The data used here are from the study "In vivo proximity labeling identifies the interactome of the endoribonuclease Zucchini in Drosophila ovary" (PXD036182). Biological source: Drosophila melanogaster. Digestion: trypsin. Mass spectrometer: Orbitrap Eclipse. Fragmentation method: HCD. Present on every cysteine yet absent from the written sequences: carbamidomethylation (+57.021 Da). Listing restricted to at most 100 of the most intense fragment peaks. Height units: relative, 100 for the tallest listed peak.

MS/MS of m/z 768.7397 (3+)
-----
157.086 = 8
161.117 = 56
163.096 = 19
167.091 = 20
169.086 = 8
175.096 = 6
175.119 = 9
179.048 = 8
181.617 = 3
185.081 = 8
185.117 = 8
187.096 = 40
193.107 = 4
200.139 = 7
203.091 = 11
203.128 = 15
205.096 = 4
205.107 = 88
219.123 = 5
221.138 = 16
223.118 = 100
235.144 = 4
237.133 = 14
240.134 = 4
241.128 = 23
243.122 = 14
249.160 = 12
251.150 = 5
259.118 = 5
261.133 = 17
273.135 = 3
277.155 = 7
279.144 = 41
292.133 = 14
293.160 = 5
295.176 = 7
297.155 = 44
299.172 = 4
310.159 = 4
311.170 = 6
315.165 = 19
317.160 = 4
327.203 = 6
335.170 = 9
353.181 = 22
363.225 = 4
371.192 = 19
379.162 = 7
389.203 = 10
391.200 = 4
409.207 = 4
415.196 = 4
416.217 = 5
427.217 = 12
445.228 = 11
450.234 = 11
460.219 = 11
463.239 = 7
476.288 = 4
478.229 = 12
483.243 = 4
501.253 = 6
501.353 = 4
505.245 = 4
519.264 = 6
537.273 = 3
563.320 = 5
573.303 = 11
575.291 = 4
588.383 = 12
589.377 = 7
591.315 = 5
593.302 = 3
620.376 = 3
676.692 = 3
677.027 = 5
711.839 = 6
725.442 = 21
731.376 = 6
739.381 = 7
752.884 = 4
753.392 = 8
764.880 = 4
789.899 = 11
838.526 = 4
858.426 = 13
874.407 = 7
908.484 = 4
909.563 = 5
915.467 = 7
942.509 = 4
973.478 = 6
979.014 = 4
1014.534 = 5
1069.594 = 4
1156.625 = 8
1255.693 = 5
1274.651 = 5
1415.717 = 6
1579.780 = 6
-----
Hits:
1. LYAKLHYCVSCAIHSKVVR | 90%
Molecular formula: C103H166N30O26S2
Theoretical neutral mass: 2303.2031 Da
Mass error: -2.5 ppm
Matched intensity: 14%
Backbone bonds with an ion: 15 of 18
Protein match: Small ribosomal subunit protein eS26 (RpS26, P13008)
Organism: Drosophila melanogaster
Order not fixed by the main ion series: L1-Y2, K16-V18
Interpreted peaks: y1+ (175.119) | a2+ (249.160) | b2+ (277.155) | y6++ (363.225) | b4+ (476.288) | y4+ (501.353) | y5+ (588.383) | b5+ (589.377) | y17+++ (676.692) | y17+++ 13C (677.027) | y6+ (725.442) | y13++ (789.899) | y7+ (838.526) | y14++ (858.426) | y8+ (909.563) | y16++ (979.014) | y17++ (1014.534) | y9+ (1069.594) | y10+ (1156.625) | y11+ (1255.693) | y12+ (1415.717) | b13+ (1579.780)